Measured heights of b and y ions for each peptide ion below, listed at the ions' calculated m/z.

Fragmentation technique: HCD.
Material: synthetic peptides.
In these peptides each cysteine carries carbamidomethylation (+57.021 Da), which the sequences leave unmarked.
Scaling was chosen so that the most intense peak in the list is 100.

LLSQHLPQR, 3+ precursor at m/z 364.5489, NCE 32
175.119	23	y1
200.619	2	y3²⁺
227.175	4	b2
303.178	4	y2
325.690	23	y5²⁺
400.230	100	y3
433.236	9	y7²⁺
489.778	3	y8²⁺
513.314	44	y4
579.325	3	b5
650.373	40	y5
778.432	4	y6
865.464	3	y7

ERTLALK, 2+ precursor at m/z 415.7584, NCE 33
147.113	42	y1
260.197	11	y2
286.151	3	b2
331.234	4	y3
351.237	4	y6²⁺
387.199	4	b3
444.318	1	y4
500.283	20	b4
545.366	2	y5
571.320	100	b5
684.404	35	b6

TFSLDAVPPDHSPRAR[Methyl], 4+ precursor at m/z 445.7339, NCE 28
189.135	4	y1
249.123	5	b2
317.170	3	y8³⁺
336.155	1	b3
349.521	35	y9³⁺
369.212	30	y6²⁺
426.725	9	y7²⁺
475.252	47	y8²⁺
513.326	3	y4
523.778	100	y9²⁺
564.266	4	b5
573.312	4	y10²⁺
608.831	6	y11²⁺
635.304	4	b6
666.344	8	y12²⁺
852.443	2	y7